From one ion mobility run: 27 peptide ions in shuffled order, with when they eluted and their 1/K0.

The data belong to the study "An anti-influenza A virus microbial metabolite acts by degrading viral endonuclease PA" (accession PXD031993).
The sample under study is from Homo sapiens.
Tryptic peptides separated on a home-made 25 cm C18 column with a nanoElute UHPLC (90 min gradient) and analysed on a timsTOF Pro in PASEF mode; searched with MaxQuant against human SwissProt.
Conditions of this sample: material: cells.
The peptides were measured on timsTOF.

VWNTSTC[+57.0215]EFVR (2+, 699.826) RT 39.7 min; 1/K0 = 0.974
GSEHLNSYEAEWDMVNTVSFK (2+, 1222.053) RT 64.8 min; 1/K0 = 1.303
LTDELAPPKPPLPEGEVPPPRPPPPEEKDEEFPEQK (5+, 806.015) RT 49.8 min; 1/K0 = 1.067
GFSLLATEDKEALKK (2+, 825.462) RT 35.7 min; 1/K0 = 1.138
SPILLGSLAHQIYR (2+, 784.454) RT 60.2 min; 1/K0 = 1.104
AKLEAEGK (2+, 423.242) RT 6.9 min; 1/K0 = 0.782
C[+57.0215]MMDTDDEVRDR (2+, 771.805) RT 15.4 min; 1/K0 = 1.029
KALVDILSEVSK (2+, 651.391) RT 57.2 min; 1/K0 = 0.985
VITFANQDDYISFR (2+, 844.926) RT 63.0 min; 1/K0 = 1.091
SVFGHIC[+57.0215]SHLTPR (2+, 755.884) RT 30.1 min; 1/K0 = 1.064
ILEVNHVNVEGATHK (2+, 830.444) RT 22.4 min; 1/K0 = 1.099
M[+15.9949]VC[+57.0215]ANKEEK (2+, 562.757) RT 2.7 min; 1/K0 = 0.907
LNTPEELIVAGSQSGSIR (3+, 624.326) RT 57.4 min; 1/K0 = 0.920
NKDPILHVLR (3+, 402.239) RT 26.2 min; 1/K0 = 0.772
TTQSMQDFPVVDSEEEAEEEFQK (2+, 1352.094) RT 62.4 min; 1/K0 = 1.339
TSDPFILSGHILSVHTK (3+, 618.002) RT 53.4 min; 1/K0 = 0.916
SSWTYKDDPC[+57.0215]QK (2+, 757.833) RT 15.2 min; 1/K0 = 1.019
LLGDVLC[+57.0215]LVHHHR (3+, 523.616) RT 45.7 min; 1/K0 = 0.812
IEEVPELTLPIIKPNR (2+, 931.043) RT 69.0 min; 1/K0 = 1.176
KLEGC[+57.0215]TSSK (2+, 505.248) RT 3.2 min; 1/K0 = 0.828
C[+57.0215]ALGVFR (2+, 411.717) RT 34.9 min; 1/K0 = 0.782
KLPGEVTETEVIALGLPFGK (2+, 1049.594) RT 77.7 min; 1/K0 = 1.240
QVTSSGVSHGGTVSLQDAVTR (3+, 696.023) RT 29.0 min; 1/K0 = 0.887
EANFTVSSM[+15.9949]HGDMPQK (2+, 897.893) RT 19.5 min; 1/K0 = 1.131
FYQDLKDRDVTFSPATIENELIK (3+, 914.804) RT 69.0 min; 1/K0 = 1.044
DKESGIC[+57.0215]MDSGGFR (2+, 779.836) RT 27.4 min; 1/K0 = 1.010
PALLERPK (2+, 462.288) RT 14.7 min; 1/K0 = 0.852